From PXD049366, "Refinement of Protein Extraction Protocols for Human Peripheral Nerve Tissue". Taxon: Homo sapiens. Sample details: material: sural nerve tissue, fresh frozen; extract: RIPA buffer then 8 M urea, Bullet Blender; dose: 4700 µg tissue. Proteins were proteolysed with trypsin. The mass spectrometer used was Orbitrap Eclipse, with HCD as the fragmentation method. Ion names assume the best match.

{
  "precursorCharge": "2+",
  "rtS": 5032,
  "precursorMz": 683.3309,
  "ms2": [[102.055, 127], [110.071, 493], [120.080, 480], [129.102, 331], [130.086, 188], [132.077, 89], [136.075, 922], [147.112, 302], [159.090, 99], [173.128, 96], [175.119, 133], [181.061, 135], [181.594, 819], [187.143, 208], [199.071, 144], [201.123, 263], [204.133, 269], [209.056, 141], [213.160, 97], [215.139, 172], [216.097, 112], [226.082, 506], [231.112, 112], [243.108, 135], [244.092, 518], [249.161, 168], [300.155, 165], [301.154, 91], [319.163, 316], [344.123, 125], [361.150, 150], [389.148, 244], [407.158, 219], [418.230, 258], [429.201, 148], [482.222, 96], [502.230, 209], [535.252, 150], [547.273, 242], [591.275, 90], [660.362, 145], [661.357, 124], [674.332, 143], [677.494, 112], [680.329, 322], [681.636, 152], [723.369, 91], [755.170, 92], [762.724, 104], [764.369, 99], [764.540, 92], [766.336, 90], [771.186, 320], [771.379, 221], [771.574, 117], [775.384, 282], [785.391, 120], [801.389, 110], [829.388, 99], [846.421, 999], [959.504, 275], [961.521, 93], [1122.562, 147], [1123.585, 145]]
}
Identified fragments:
mz,ion
102.06,a1
129.10,y1-H2O
130.09,y1-NH3
136.08,immonium Y
147.11,y1
204.13,y2
216.10,a2
226.08,b2-H2O
244.09,b2
300.16,int IAD
301.15,y3-H2O
319.16,y3
389.15,b3-H2O
407.16,b3
418.23,y4
429.20,int ADIE
502.23,b4-H2O
547.27,y5
591.28,b5
660.36,y6
674.33,p-H2O++
775.38,y7
801.39,b7-H2O
829.39,y8-NH3
846.42,y8
959.50,y9
1122.56,y10
ID: ENYIADIEVDGK
Chance of being right: 0.99
Modifications: none | Formula: C59H92N14O23 | Calculated monoisotopic mass: 1364.6460 Da | Precursor error: +0.9 ppm | Cleavages seen: 10 of 11 | Measured neutral mass: 1364.647 Da